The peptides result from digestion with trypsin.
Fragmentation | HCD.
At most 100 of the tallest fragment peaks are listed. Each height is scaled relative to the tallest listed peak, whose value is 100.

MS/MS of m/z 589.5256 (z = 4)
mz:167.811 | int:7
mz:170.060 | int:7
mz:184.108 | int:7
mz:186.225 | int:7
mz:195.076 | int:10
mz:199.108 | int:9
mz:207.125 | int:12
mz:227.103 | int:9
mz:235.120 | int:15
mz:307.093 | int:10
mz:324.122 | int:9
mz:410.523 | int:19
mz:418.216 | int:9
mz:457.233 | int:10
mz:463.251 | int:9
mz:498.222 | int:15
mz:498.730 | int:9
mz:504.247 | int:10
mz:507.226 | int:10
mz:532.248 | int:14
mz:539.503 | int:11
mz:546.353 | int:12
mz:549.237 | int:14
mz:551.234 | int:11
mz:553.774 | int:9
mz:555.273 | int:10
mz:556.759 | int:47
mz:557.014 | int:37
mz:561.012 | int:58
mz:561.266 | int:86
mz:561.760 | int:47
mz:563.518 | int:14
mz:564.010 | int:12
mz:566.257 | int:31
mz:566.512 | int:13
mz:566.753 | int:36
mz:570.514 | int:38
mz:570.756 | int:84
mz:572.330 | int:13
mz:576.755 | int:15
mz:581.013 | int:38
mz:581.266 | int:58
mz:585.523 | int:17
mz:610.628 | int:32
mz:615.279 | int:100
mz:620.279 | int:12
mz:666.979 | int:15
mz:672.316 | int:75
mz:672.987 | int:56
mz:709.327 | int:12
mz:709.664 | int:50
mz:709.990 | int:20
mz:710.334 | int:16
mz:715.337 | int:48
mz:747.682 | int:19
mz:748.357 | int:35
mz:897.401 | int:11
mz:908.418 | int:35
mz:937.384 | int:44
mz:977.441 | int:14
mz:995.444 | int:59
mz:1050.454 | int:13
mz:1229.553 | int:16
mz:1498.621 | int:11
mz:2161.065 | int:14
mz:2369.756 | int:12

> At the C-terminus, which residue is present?
Lysine, K.

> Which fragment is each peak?
463.251 = y3 +C(+57.02)RK | 908.418 = y7 | 995.444 = y8 +S | 498.222 = y8++ | 566.753 = y9++ +H | 1229.553 = y10 +P | 615.279 = y10++ | 410.523 = y10+++ | 672.316 = y16+++ | 715.337 = y17+++ +E | 747.682 = y18+++ +P | 561.012 = y18++++ | 507.226 = b8++ | 897.401 = b15++ | 977.441 = y8-H2O | 195.076 = b2-NH3 | 324.122 = b3-NH3 | 184.108 = a2 | 561.266 = y18++++ isotope

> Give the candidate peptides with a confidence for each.
NPEWSRNEIPHSC(+57.02)GEVC(+57.02)RK, 0.99